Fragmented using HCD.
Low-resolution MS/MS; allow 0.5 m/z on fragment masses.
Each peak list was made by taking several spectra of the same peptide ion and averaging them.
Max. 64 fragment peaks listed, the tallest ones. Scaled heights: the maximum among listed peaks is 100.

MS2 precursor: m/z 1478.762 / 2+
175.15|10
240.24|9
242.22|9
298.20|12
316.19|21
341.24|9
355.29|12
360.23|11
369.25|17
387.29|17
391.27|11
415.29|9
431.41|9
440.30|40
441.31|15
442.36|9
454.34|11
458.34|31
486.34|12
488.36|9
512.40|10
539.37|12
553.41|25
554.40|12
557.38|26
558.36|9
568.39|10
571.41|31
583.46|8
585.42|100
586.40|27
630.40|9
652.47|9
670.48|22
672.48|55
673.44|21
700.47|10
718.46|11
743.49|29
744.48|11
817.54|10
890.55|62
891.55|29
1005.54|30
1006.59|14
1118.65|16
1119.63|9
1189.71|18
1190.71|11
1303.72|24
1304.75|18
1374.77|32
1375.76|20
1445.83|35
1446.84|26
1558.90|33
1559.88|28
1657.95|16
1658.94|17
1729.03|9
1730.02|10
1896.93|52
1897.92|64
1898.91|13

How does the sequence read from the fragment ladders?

The precursor m/z of 1478.762 at charge 2+ translates to a neutral mass of 2955.509 Da.

Reading from the C-terminal end, the y series starts at water plus a proton (19.018):
y1 175.15: +156.13 = R
y3 360.23: +185.08 = a gap that fits A + N, or G + K/Q (order open)
y4 431.41: +71.18 = A
y5 488.36: +56.95 = G
y6 585.42: +97.06 = P
y7 672.48: +87.06 = S
y8 743.49: +71.01 = A
y9 890.55: +147.06 = F
y10 1005.54: +114.99 = D
y11 1118.65: +113.11 = L/I
y12 1189.71: +71.06 = A
y13 1303.72: +114.01 = N
y14 1374.77: +71.05 = A
y15 1445.83: +71.06 = A
y16 1558.90: +113.07 = L/I
y17 1657.95: +99.05 = V
y18 1729.03: +71.08 = A
y20 1896.93: +167.90 = a gap that fits A + P (order open)
MH+ exceeds the last y ion by 1059.59, corresponding to an unassigned stretch

Series: b; read from: N-terminus; start: a proton (1.007):
b? 316.19: +315.18 = a gap that fits E + W (order open)
b? 415.29: +99.10 = V
b? 486.34: +71.05 = A
b? 557.38: +71.04 = A
b? 670.48: +113.10 = L/I
b? 817.54: +147.06 = F

Between the cleavages of b 817.54 and y 1896.93, by the precursor mass: 243.05 = a gap that fits D + K/Q, or E + N, or G + W, or R + S (order open)

These steps get as far as {315.18}VAALF{243.05}{167.90}AVLAANALDFASPGA{185.08}R, leaving the gaps open. I and L are not distinguished.

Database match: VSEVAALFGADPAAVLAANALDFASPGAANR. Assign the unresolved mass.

The gap of 315.18 is VSE, calculated 315.143.
The gap of 243.05 is GAD, calculated 243.086.
The gap of 167.90 is PA, calculated 168.090.
The gap of 185.08 is AN, calculated 185.080.
Total: 2955.509 Da calculated, 2955.509 Da from the precursor.

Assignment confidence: 99%
Matched peaks:
  585.42 y6
  1897.92 y20 13C
  890.55 y9
  672.48 y7
  1896.93 y20
  1445.83 y15
  1558.90 y16
  1374.77 y14
  458.34 a5
  1005.54 y10
  743.49 y8
  891.55 y9 13C
  1559.88 y16 13C
  586.40 y6 13C
  1446.84 y15 13C
  557.38 b6
  1303.72 y13
  670.48 b7
  316.19 b3
  673.44 y7 13C
  1375.76 y14 13C
  1304.75 y13 13C
  1189.71 y12
  1658.94 y17 13C
  387.29 a4
  1118.65 y11
  1657.95 y17
  1006.59 y10 13C
  539.37 b6-H2O
  298.20 b3-H2O
  486.34 b5
  1190.71 y12 13C
  744.48 y8 13C
  360.23 y3
  175.15 y1
  817.54 b8
  568.39 y6-NH3
  1730.02 y18 13C
  652.47 b7-H2O
  1119.63 y11 13C
  1729.03 y18
  431.41 y4
  558.36 b6 13C
  415.29 b4
  488.36 y5